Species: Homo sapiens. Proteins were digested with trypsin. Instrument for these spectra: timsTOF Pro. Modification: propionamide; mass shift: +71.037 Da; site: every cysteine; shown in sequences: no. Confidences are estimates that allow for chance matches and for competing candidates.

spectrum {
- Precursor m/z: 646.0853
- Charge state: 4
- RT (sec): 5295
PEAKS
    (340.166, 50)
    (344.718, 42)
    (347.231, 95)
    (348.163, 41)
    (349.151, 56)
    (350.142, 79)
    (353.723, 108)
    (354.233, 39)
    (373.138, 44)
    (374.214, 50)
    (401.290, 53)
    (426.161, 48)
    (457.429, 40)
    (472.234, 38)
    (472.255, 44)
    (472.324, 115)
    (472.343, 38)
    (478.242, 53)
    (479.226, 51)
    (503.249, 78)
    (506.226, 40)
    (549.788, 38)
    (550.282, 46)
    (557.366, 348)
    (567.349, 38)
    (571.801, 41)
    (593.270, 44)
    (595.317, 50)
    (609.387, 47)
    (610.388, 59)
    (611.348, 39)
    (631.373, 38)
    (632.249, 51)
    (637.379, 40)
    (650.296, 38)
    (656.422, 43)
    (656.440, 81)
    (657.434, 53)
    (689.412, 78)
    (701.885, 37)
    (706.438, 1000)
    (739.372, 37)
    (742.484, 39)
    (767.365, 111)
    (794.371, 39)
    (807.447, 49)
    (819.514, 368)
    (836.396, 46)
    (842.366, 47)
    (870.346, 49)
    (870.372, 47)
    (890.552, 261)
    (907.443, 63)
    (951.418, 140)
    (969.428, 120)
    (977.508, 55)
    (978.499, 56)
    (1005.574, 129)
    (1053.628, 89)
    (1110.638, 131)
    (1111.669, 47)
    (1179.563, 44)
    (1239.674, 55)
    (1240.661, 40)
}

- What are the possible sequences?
  1. DSGDGVTHTVPIYEGYALPHAILR [confident]

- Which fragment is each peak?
  401.29: y3
472.32: y4
609.39: y5
706.44: y6
353.72: y6^2+
819.51: y7
890.55: y8
1053.63: y9
1110.64: y10
1239.67: y11
701.89: y12^2+
632.25: b7
870.35: b9
969.43: b10
1179.56: b12
689.41: y6-17
611.35: y11-18^2+
951.42: b10-18
842.37: a9
503.25: int(PIYE)

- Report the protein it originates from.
  Actin, cytoplasmic 2 (ACTG1, P63261), residues 154 to 177 (not unique: other genes encoding it, 1).

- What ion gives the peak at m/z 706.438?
  At m/z 706.438: y6, corresponding to the last 6 residues (PHAILR), charge 1+.